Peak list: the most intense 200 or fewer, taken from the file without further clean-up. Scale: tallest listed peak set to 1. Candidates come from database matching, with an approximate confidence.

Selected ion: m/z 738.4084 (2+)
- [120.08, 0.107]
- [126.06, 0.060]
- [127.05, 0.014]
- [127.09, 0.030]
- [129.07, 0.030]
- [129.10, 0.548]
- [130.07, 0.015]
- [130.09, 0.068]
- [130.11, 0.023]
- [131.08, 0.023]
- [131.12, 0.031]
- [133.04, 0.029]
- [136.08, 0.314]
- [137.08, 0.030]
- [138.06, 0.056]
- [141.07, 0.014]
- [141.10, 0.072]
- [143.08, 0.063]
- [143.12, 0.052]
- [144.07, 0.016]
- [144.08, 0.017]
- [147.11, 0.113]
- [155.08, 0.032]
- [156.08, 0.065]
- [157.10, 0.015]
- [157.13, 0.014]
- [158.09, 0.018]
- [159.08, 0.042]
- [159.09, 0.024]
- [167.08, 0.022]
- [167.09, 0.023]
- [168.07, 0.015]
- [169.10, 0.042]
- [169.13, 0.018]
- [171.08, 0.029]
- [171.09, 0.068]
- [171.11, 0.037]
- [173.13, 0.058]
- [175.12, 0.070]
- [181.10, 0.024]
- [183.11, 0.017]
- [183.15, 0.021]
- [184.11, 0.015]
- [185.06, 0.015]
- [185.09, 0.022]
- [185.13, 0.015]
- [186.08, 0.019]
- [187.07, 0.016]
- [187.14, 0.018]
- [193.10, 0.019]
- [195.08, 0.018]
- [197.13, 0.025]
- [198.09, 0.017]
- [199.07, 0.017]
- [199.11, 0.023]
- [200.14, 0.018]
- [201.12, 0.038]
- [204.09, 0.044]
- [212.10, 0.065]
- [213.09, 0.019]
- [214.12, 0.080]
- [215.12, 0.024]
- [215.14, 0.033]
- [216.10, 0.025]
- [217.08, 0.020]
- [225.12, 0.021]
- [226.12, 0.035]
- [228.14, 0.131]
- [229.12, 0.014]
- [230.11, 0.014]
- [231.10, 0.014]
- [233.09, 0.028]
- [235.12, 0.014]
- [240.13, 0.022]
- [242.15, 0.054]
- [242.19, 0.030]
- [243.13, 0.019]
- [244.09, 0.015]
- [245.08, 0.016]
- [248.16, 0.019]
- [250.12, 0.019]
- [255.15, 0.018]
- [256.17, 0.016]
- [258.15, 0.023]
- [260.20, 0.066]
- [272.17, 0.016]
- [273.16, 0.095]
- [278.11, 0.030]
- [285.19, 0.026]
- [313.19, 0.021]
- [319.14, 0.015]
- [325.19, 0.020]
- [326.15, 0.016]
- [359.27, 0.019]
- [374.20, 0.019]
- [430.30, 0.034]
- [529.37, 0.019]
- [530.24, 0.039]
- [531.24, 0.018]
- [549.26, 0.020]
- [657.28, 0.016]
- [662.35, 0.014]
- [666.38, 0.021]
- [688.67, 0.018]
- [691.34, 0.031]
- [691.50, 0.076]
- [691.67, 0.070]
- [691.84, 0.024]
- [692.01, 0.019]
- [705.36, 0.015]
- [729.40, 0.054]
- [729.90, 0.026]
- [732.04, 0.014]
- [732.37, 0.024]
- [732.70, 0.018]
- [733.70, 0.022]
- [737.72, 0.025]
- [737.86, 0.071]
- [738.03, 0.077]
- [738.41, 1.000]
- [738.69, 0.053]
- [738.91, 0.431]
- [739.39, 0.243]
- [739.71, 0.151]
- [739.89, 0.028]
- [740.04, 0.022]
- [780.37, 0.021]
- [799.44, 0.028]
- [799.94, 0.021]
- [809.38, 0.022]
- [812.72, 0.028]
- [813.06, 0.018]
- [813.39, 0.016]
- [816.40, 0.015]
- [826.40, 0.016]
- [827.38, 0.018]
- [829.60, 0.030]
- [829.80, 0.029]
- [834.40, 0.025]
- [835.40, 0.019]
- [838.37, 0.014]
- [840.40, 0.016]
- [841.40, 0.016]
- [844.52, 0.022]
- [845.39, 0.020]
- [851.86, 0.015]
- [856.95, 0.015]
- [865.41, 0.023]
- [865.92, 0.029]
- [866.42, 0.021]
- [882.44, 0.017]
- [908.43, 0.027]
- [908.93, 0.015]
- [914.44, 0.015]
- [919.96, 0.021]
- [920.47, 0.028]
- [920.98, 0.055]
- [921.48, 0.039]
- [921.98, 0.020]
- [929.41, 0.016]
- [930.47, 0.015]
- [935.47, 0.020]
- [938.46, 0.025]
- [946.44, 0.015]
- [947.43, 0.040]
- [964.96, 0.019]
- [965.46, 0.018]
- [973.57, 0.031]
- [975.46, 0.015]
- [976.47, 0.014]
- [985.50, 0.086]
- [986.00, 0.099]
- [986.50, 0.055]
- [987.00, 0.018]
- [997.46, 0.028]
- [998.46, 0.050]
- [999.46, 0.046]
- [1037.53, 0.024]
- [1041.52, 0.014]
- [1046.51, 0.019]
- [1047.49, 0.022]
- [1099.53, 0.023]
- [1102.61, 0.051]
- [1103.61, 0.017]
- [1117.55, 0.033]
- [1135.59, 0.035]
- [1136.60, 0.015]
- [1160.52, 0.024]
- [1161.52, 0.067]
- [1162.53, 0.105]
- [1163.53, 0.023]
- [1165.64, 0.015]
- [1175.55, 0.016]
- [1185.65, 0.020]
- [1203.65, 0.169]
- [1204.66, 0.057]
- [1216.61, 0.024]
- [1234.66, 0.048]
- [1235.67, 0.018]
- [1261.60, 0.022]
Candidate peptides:
  (cam)-SKTEEDTVVAVLK (70%)
  SK(cam)TEEDTVVAVLK (5%)
Too few site-determining ions to place the modification firmly.
Annotation (top candidate):
738.41	precursor^2+
129.10	y1-H2O
738.91	precursor^2+ 13C
1203.65	y11
147.11	y1
273.16	b2
130.09	y1-NH3
260.20	y2
1204.66	y11 13C
729.40	precursor-H2O^2+
1102.61	y10
947.43	b8
430.30	y4
1117.55	b10
973.57	y9
242.19	y2-H2O
729.90	precursor-H2O^2+ 13C
1216.61	b11
130.11	y1-H2O 13C
1099.53	b10-H2O
844.52	y8
666.38	y12^2+
1185.65	y11-H2O
1046.51	b9
374.20	b3
359.27	y3
529.37	y5
255.15	b2-H2O
1103.61	y10 13C
929.41	b8-H2O

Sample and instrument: The sample comes from Bombyx mori. The sample: extract: HILIC glycopeptide enrichment, trypsin in-solution digest. The proteins underwent trypsin digestion. Data were collected with HCD fragmentation on Q Exactive HF.